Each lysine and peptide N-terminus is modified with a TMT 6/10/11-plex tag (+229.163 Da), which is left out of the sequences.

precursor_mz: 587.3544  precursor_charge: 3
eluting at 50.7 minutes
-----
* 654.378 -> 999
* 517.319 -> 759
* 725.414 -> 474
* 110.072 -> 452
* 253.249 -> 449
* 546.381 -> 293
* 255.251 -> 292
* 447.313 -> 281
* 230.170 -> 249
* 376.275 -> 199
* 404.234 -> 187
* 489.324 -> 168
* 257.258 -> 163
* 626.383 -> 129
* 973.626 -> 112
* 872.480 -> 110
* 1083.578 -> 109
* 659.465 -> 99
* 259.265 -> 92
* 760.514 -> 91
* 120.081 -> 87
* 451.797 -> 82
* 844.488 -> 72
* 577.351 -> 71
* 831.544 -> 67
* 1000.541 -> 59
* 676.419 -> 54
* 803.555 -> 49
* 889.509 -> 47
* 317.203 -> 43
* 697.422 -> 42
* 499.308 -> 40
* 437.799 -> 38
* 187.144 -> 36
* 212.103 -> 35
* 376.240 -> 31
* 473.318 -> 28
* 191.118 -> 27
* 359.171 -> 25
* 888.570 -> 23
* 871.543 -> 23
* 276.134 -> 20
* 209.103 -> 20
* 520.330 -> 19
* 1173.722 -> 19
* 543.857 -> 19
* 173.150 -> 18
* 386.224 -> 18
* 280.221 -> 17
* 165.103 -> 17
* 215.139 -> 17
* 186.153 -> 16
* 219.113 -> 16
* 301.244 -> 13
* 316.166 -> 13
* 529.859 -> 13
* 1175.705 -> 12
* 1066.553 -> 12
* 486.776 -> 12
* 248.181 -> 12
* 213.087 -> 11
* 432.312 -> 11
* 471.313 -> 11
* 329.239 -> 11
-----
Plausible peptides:
* SSLHAFQTIVAK (99%)
Mods: only the fixed ones
Chemical formula: C75[13C]8H136N18[15N]2O21
Calculated monoisotopic mass: 1759.0398 Da
Share of listed intensity explained: 74%
Backbone bonds with an ion: 11 of 11
Protein match: ADP/ATP translocase (KIW84_073782, A0A9D4ZZ34)
Neutral mass: 1759.041 Da
Marked peaks:
imm H: 110.072
imm F: 120.081
int. TI-CO: 187.144
int. AF-CO: 191.118
int. HA: 209.103
int. TI: 215.139
int. AF: 219.113
whole tag: 230.170
int. FQ: 276.134
b1: 317.203
a2: 376.240
y1: 376.275
b2-H2O: 386.224
b2: 404.234
y2: 447.313
a3: 489.324
b3-H2O: 499.308
b3: 517.319
y3: 546.381
a4: 626.383
b4: 654.378
y4: 659.465
a5: 697.422
b5: 725.414
y5: 760.514
a6: 844.488
y6-NH3: 871.543
b6: 872.480
y6: 888.570
b7: 1000.541
b8-H2O: 1083.578
Probable second peptide in the scan: KPFAAIVGGSK, charge 3, m/z 588.05; its peaks: y3 520.330, y4 577.351, y5 676.419, b3 831.544, b5 973.626, y10 1175.705

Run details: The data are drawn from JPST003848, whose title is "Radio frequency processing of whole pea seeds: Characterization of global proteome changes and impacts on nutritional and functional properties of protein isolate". The sample is from Lathyrus oleraceus subsp. oleraceus. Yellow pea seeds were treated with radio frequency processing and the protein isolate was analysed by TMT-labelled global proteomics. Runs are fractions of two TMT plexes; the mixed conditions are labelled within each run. Sample details: material: seed protein isolate. The proteins had been digested by trypsin. Measurements were performed with Q Exactive as the instrument.